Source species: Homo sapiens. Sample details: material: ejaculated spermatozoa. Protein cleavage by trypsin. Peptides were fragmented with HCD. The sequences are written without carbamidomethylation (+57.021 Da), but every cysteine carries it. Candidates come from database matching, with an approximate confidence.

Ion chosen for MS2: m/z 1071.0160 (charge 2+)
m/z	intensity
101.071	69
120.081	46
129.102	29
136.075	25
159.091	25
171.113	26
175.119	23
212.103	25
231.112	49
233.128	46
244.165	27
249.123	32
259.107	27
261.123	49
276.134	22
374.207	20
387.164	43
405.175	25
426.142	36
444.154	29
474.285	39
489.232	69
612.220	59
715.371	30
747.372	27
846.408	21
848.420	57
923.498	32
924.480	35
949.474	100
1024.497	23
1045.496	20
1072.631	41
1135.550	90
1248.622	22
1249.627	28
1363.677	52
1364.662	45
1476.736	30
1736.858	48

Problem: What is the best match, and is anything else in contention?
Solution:
1) EFQPYLDLWTTASDWLR: 0.99

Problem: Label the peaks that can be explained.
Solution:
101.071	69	Imm-Q
120.081	46	Imm-F
129.102	29	n/a
136.075	25	Imm-Y
159.091	25	Imm-W
171.113	26	n/a
175.119	23	y1
212.103	25	n/a
231.112	49	n/a
233.128	46	int PY-CO
244.165	27	n/a
249.123	32	a2
259.107	27	b2-H2O
261.123	49	int PY
276.134	22	int FQ
374.207	20	int PYL
387.164	43	b3-H2O
405.175	25	b3
426.142	36	n/a
444.154	29	n/a
474.285	39	y3
489.232	69	int PYLD
612.220	59	n/a
715.371	30	n/a
747.372	27	y6
846.408	21	n/a
848.420	57	y7
923.498	32	n/a
924.480	35	n/a
949.474	100	y8
1024.497	23	n/a
1045.496	20	n/a
1072.631	41	n/a
1135.550	90	y9
1248.622	22	y10
1249.627	28	y10 13C
1363.677	52	y11
1364.662	45	n/a
1476.736	30	y12
1736.858	48	y14

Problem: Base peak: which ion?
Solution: Ion: y8. m/z: 949.474. Corresponds to the last 8 residues (TTASDWLR), charge 1+.

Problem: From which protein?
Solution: Dynein axonemal heavy chain 1 (DNAH1, Q9P2D7), residues 1019 to 1035.